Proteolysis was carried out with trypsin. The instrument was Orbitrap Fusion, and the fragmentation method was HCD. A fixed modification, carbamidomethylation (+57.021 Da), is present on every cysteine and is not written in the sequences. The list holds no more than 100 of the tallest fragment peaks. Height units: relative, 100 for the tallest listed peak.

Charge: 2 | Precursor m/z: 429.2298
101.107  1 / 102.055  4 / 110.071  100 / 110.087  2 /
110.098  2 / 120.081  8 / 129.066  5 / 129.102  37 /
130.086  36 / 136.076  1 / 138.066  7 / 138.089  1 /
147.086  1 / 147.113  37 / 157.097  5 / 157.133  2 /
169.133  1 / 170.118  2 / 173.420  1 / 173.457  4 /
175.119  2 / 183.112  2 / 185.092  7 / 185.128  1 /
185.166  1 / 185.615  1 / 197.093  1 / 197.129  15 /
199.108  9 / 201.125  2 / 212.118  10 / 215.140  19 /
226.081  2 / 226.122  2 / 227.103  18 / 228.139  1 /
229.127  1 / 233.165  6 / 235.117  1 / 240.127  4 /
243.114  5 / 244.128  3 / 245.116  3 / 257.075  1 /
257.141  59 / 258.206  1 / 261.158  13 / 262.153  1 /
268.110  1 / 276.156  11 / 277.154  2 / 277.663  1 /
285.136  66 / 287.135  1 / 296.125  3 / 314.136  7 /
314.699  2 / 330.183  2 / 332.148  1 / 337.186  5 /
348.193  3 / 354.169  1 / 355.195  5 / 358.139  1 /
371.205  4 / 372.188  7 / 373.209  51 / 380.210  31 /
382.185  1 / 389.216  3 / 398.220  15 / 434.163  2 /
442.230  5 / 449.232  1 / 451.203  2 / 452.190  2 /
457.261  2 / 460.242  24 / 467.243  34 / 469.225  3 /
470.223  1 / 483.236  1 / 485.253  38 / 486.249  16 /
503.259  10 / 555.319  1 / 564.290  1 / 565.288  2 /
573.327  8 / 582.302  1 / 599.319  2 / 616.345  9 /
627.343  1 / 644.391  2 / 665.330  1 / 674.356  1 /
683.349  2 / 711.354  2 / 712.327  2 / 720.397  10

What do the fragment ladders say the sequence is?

A precursor at m/z 429.2298 with charge 2+ means a neutral mass of 856.445 Da.

y series | from C-terminus | start H2O + H+ (19.018):
y1 147.113: +128.095 = K
y2 276.156: +129.043 = E
y3 373.209: +97.053 = P
y4 460.242: +87.033 = S
y5 573.327: +113.085 = L/I
y6 720.397: +147.070 = F
Between the last y ion and the whole peptide (MH+): 137.06 = H

b ions: N-terminus first, starting mass one proton (1.007):
b2 285.136: +284.129 = a gap that fits F + H (order open)
b3 398.220: +113.084 = L/I
b4 485.253: +87.033 = S
b5 582.302: +97.049 = P
b6 711.354: +129.052 = E
Last b ion to whole peptide (MH+, less water): 128.09 = K

The match is HFISPEK (calculated mass 856.444 Da). The ladders do not distinguish L from I.

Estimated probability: 99%
Fragment matches: y1 = 147.113; y2 = 276.156; y3 = 373.209; y4 = 460.242; y5 = 573.327; y6 = 720.397; b2 = 285.136; b3 = 398.220; b4 = 485.253; b5 = 582.302; b6 = 711.354; y1-H2O = 129.102; y1-NH3 = 130.086; y3-H2O = 355.195; y4-H2O = 442.230; y5-H2O = 555.319; b3-H2O = 380.210; b4-H2O = 467.243; b5-H2O = 564.290; a2 = 257.141; a4 = 457.261; a6 = 683.349; SP-CO internal = 157.097; IS-H2O internal = 183.112; SP internal = 185.092; PE-CO internal = 199.108; IS internal = 201.125; PE internal = 227.103; SPE-H2O internal = 296.125; SPE internal = 314.136; FIS-H2O internal = 330.183; FIS internal = 348.193; Imm-K = 101.107; Imm-E = 102.055; Imm-H = 110.071; Imm-F = 120.081